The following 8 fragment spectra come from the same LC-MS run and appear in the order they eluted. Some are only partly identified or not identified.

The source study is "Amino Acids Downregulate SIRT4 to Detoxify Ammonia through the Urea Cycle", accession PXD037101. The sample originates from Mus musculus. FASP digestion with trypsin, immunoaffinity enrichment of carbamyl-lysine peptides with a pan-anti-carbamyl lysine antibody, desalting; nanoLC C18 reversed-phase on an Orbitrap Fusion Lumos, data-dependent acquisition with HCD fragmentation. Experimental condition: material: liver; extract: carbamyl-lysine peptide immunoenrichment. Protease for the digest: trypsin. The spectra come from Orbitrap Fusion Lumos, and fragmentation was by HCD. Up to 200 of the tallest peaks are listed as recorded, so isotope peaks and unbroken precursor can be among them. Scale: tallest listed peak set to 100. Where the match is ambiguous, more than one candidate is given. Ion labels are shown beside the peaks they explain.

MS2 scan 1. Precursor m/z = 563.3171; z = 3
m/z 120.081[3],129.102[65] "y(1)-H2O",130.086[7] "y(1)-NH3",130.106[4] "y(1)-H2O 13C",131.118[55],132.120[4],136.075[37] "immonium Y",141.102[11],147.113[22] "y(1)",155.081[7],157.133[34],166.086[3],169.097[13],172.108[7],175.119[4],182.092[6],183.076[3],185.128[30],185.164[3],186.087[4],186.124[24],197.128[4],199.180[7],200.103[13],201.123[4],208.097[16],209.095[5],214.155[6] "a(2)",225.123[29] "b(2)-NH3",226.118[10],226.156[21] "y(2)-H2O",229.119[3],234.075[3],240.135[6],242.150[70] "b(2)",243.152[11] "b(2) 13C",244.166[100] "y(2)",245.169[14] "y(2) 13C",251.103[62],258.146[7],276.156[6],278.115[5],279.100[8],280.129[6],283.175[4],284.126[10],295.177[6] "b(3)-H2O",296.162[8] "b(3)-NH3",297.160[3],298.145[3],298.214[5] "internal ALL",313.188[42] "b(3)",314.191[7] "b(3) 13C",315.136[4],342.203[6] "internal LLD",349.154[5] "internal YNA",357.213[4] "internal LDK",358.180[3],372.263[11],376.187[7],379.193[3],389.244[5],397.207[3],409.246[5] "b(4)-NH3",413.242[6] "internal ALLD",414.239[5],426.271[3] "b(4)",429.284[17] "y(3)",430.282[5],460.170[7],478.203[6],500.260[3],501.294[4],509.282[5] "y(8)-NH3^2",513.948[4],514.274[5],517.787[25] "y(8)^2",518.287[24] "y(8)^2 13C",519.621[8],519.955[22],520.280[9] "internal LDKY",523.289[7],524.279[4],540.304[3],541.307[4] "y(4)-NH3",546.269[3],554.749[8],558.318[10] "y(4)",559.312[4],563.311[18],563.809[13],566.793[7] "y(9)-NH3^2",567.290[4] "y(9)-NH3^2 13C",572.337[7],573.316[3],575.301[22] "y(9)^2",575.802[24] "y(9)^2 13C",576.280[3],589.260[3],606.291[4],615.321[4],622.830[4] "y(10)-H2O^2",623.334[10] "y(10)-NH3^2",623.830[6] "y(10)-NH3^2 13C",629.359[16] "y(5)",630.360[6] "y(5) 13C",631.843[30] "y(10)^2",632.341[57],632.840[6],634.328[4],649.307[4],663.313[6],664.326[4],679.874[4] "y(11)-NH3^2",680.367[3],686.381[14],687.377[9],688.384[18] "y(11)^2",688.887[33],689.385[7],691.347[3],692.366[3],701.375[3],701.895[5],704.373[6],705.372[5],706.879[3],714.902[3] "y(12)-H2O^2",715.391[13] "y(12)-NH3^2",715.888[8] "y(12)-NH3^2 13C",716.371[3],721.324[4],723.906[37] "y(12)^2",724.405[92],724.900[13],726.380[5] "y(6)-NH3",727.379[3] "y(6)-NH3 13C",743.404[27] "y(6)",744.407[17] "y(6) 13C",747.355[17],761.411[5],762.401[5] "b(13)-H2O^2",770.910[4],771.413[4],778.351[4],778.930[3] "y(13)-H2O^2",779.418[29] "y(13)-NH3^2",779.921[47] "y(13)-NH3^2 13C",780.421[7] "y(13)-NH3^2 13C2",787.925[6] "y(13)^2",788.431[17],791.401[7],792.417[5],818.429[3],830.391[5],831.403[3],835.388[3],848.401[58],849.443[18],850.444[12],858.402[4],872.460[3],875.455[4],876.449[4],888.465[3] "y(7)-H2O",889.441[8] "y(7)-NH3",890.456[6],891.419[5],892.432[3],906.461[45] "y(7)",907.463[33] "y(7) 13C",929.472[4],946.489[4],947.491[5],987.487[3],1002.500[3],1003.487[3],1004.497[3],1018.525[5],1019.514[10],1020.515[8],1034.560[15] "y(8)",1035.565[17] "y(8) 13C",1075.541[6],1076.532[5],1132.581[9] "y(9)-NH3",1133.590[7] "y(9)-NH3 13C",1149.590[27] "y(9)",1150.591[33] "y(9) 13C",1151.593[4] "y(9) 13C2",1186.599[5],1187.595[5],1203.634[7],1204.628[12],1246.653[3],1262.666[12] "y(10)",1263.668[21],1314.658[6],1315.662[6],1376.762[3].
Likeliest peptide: IQALLDKYNAEK[+57.0215]PK, likely

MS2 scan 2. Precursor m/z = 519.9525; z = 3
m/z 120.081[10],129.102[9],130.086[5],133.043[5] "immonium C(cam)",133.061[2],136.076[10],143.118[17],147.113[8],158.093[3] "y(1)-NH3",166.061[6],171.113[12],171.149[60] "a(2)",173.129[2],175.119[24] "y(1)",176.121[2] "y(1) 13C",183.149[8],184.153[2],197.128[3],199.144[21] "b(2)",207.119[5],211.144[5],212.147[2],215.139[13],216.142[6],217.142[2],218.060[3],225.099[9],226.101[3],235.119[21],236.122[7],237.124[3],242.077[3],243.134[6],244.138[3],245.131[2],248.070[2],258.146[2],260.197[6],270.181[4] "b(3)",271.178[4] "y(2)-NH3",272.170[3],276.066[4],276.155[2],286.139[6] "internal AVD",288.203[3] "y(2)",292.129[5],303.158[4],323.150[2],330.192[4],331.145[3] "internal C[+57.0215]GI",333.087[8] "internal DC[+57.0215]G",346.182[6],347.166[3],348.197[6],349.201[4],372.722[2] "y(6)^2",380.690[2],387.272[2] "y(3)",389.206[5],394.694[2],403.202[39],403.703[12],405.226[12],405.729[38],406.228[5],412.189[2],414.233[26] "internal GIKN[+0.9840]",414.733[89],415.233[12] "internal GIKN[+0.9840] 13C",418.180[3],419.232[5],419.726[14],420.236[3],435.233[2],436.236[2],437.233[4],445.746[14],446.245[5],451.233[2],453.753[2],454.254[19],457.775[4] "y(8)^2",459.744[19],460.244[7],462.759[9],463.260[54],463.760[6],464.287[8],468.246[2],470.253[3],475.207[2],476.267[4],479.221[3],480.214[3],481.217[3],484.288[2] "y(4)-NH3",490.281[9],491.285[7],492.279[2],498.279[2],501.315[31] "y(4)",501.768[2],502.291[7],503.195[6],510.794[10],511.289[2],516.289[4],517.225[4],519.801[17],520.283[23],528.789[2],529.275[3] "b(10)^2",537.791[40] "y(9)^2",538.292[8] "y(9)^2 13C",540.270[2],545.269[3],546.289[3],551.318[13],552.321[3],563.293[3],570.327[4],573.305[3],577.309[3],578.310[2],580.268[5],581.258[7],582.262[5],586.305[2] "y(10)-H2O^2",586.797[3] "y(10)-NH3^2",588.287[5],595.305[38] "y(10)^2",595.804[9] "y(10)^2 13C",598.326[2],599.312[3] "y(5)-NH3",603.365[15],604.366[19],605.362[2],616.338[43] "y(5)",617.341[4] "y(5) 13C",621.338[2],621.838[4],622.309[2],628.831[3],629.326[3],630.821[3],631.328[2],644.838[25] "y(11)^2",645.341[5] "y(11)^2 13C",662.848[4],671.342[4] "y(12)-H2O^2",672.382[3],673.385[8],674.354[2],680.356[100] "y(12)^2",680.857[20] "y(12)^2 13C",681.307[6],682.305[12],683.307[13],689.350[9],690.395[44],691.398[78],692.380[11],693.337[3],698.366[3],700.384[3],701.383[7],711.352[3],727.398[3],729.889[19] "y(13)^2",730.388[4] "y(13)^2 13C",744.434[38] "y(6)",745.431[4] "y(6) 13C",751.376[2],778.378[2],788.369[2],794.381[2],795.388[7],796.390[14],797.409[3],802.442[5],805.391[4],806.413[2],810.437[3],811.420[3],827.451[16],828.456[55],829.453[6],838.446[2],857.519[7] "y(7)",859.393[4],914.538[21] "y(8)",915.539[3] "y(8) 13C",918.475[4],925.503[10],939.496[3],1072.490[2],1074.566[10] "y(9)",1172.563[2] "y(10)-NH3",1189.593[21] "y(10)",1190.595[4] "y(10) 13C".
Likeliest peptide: VVAVDC[+57.0215]GIKN[+0.9840]NVIR, very likely; alternatively VVAVDC[+57.0215]GIKNN[+0.9840]VIR, long shot

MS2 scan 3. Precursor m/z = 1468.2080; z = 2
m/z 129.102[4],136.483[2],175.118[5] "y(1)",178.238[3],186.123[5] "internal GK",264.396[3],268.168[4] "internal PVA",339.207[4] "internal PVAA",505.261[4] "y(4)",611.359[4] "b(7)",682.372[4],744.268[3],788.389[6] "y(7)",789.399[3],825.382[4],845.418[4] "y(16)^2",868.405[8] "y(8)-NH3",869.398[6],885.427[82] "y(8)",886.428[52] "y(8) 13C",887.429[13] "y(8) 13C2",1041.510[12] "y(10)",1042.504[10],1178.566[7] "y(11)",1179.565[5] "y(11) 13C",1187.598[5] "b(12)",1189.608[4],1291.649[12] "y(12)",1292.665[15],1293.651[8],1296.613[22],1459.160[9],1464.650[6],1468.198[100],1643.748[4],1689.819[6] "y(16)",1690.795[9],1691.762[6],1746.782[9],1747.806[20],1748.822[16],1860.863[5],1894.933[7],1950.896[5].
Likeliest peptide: ASGKPVAATMC[+57.0215]IGPEGDLHGVPPGEC[+57.0215]AVR picked at isotope +2, very likely

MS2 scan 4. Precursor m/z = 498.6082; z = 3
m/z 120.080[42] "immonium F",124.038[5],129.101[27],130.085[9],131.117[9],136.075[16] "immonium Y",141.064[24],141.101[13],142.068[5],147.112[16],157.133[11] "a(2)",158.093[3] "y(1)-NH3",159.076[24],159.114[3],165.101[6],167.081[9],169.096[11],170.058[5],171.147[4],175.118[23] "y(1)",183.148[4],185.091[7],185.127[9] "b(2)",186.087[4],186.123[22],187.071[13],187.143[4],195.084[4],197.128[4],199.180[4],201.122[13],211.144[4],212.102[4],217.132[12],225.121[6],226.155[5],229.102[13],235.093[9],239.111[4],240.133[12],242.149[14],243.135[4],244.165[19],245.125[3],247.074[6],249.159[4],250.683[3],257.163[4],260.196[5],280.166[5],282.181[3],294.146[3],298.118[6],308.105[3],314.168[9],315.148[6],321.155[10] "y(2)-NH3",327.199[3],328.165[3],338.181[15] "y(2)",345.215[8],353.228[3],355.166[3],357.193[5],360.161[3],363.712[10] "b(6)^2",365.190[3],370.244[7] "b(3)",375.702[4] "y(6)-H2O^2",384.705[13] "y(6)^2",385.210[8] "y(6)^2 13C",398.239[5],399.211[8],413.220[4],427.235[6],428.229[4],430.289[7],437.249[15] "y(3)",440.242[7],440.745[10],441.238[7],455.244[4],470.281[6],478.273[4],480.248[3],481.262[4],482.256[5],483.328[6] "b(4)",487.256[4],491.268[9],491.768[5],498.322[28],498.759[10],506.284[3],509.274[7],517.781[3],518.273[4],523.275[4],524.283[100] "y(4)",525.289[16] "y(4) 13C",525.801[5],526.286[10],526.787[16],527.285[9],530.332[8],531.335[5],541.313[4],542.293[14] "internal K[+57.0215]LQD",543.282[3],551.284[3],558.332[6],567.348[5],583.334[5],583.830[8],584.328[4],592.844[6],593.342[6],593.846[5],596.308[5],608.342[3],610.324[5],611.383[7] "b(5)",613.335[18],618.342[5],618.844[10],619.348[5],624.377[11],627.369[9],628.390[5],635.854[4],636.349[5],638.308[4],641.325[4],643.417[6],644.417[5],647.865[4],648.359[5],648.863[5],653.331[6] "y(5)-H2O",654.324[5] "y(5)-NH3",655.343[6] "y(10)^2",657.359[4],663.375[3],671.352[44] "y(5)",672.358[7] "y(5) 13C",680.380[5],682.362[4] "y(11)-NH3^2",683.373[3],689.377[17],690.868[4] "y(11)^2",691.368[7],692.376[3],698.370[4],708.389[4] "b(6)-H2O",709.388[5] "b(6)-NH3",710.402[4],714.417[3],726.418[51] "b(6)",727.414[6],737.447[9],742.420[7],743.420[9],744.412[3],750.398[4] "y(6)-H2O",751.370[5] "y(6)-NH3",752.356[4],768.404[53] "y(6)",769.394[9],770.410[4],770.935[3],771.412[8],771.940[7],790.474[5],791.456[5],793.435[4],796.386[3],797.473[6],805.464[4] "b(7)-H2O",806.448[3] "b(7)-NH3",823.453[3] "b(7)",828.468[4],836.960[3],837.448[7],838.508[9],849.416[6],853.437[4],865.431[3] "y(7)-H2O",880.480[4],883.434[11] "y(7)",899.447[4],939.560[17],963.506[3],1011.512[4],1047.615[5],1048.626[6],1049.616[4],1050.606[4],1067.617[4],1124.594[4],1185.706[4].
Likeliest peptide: LAK[+57.0215]LQDPFSVYR, likely; alternatively [+57.0215]-LAKLQDPFSVYR, long shot

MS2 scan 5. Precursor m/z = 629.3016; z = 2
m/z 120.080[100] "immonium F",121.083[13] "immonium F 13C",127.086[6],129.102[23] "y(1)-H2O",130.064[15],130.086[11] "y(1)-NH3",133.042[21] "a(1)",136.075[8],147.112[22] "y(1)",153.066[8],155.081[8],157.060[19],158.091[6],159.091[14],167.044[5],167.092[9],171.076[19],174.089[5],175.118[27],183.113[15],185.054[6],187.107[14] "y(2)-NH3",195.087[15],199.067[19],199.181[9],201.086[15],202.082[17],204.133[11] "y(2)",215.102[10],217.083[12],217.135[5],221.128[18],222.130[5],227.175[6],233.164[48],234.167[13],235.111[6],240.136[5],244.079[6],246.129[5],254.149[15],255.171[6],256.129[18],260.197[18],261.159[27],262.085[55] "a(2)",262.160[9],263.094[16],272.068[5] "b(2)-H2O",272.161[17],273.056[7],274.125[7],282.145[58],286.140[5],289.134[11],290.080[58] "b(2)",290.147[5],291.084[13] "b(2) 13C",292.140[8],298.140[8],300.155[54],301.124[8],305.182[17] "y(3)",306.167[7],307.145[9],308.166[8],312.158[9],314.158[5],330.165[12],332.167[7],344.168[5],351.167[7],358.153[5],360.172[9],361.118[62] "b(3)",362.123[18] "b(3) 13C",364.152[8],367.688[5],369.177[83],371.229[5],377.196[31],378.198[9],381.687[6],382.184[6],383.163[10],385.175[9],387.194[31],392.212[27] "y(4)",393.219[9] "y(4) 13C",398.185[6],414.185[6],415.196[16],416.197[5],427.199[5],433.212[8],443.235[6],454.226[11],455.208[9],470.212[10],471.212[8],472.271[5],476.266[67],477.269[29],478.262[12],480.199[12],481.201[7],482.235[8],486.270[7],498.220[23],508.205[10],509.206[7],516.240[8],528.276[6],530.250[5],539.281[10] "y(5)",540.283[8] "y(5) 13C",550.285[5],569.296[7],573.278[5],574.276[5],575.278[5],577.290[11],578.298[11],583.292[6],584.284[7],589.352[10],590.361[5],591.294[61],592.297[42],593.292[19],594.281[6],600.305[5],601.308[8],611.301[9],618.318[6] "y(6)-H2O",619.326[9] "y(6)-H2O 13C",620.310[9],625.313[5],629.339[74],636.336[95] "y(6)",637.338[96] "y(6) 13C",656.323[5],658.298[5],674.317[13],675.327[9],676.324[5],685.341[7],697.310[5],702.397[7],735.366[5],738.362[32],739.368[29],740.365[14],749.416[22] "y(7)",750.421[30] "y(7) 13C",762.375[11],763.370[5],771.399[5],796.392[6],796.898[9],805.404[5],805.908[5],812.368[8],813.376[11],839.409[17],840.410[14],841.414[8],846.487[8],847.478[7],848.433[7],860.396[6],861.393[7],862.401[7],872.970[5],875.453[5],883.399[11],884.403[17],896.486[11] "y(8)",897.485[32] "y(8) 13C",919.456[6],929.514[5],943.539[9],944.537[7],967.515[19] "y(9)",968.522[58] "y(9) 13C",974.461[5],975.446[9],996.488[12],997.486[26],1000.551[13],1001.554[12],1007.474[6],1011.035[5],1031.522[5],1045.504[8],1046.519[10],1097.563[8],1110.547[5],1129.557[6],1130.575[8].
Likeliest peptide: C[+57.0215]EAFLPFSTGK picked at isotope +1, near certain

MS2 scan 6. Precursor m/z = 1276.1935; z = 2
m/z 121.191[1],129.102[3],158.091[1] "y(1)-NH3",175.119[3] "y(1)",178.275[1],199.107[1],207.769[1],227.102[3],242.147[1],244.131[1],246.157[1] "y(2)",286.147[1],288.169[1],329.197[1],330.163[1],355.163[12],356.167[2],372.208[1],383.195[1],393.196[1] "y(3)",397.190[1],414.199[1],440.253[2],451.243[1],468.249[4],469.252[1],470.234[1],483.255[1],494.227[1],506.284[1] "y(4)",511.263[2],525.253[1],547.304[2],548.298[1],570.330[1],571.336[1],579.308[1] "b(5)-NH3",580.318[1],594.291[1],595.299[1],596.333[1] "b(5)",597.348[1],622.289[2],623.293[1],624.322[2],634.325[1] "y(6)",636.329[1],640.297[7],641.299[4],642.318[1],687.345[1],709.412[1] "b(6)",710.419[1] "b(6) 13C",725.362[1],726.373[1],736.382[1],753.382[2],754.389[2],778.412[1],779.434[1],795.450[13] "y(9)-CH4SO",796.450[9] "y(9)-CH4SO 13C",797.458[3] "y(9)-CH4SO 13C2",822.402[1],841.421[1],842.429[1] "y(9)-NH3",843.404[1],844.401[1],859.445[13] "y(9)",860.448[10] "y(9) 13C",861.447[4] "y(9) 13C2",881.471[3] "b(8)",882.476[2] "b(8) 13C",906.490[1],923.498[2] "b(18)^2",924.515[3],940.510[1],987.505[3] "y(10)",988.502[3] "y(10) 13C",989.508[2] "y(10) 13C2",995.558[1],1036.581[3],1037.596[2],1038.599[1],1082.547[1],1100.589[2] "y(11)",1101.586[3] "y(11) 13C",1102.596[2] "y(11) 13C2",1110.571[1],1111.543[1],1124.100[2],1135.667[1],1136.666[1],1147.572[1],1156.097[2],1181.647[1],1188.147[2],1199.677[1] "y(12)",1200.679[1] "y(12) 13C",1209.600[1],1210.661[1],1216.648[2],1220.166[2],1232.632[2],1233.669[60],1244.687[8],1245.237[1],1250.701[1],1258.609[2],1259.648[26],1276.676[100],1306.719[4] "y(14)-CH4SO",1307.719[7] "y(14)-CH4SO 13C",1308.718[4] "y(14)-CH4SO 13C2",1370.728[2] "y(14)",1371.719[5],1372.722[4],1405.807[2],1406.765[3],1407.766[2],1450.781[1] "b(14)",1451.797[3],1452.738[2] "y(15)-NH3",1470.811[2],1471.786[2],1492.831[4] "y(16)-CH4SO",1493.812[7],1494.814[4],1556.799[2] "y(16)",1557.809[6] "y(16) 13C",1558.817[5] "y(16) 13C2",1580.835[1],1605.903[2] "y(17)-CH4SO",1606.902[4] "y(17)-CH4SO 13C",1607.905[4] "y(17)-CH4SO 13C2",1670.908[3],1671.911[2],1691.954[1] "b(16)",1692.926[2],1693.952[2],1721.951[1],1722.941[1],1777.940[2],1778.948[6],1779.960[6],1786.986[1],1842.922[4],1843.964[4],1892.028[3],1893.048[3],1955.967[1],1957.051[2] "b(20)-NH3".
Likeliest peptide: LKPEQLGDISVGNVLQPGAGAIM[+15.9949]AR picked at isotope +1, toss-up; alternatively LKPEQLGDISVGNVLQP[+15.9949]GAGAIMAR picked at isotope +1, long shot; alternatively LKPEQLGDISVGN[+0.9840]VLQPGAGAIM[+15.9949]AR, long shot

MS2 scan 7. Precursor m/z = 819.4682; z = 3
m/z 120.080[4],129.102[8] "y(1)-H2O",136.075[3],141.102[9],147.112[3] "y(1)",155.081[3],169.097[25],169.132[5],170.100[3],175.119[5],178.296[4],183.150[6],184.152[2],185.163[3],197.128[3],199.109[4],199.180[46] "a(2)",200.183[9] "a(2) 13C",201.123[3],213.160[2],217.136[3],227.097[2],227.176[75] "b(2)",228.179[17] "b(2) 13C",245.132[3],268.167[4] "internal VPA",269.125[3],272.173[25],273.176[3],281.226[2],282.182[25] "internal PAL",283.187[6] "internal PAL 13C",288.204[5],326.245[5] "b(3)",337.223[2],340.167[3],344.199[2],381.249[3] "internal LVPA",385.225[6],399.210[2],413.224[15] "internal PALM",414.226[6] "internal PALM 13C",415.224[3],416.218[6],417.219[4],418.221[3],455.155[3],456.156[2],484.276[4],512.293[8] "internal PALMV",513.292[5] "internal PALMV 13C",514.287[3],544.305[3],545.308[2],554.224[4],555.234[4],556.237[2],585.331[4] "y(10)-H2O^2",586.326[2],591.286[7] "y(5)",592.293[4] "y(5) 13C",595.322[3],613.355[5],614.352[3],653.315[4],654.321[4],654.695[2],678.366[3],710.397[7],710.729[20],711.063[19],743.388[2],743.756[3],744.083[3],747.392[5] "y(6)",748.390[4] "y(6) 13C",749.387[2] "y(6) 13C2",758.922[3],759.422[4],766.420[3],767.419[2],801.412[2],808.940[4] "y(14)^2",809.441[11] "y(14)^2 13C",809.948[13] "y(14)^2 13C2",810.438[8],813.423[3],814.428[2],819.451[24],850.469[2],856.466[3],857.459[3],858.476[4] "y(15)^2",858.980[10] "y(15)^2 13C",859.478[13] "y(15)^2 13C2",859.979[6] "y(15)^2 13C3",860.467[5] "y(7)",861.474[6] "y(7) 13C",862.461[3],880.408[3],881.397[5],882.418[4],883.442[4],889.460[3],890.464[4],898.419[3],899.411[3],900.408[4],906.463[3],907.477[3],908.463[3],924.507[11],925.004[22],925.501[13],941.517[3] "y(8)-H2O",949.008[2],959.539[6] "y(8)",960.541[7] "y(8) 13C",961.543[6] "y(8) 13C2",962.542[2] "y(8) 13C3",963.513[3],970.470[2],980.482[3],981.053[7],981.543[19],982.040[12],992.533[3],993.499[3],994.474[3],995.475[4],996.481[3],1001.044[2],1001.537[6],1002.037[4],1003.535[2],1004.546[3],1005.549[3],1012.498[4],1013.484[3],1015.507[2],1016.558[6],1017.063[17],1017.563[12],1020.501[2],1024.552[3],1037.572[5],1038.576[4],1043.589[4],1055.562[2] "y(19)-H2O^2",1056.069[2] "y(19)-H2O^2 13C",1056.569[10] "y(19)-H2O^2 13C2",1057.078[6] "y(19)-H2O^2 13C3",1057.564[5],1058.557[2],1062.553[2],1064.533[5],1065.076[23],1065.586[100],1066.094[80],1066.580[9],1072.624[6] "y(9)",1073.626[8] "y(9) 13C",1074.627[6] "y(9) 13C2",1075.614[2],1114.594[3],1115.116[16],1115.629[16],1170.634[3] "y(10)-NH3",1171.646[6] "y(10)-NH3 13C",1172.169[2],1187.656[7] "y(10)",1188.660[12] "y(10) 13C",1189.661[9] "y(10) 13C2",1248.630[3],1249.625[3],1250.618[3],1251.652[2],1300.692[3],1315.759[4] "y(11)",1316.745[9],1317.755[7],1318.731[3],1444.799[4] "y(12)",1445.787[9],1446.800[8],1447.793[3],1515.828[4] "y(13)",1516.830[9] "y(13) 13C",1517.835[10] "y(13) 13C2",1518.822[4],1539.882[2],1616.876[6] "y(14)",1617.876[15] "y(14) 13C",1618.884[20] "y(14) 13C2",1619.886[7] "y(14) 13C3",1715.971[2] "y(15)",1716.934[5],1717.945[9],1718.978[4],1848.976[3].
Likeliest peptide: ILVPALMVTAEKDIVLRPEMSK picked at isotope +3, near certain

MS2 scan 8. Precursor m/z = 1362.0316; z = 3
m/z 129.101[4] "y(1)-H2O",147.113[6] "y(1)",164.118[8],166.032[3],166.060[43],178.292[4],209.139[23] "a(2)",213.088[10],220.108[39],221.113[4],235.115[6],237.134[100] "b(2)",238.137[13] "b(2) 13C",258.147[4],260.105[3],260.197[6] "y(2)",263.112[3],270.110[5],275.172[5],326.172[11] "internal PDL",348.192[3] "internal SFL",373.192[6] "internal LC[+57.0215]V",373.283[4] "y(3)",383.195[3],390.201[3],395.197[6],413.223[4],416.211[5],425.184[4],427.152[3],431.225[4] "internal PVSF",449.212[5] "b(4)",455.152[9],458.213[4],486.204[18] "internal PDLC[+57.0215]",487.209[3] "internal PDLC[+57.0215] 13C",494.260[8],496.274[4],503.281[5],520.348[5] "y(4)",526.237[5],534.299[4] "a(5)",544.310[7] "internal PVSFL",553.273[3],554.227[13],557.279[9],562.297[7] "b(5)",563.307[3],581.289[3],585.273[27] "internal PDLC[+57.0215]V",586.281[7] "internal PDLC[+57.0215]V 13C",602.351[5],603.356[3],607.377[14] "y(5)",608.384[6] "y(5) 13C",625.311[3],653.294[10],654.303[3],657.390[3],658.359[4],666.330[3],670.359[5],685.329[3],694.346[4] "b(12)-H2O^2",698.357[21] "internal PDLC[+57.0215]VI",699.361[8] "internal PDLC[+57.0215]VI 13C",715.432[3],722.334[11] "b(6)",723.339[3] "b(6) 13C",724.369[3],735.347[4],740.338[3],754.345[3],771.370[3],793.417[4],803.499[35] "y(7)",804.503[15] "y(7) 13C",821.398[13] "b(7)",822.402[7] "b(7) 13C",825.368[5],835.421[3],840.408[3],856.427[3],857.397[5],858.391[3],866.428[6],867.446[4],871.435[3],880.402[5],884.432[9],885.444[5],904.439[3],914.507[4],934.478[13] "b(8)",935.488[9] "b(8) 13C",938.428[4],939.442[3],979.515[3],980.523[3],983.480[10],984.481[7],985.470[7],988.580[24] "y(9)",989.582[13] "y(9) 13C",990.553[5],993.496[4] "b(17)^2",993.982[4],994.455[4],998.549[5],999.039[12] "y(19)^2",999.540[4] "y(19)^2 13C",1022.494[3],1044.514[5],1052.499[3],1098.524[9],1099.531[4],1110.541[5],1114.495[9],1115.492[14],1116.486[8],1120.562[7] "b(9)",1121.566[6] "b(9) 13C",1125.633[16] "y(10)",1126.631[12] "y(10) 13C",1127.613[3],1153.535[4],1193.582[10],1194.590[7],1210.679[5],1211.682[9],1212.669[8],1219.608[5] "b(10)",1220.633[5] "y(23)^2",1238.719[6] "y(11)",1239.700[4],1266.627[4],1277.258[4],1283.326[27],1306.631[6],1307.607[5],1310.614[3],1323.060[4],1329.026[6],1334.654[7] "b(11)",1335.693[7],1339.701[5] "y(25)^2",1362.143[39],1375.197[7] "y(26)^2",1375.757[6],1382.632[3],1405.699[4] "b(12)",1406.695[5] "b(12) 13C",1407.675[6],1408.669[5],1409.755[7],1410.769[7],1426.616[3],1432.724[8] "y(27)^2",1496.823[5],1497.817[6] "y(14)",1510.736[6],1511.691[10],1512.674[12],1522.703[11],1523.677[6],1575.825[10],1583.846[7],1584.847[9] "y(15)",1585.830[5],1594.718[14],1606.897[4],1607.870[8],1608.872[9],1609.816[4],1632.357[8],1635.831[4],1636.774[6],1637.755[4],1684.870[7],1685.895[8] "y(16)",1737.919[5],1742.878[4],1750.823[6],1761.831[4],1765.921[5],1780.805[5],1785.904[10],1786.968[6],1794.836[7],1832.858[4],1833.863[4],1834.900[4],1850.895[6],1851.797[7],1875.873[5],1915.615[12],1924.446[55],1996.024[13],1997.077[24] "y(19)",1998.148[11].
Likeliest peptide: VHPDLC[+57.0215]VIWVDAHTDINTPLTTSSGN[+0.9840]LHGQPVSFLLK picked at isotope +1, likely; alternatively VHPDLC[+57.0215]VIWVDAHTDIN[+0.9840]TPLTTSSGNLHGQPVSFLLK picked at isotope +1, long shot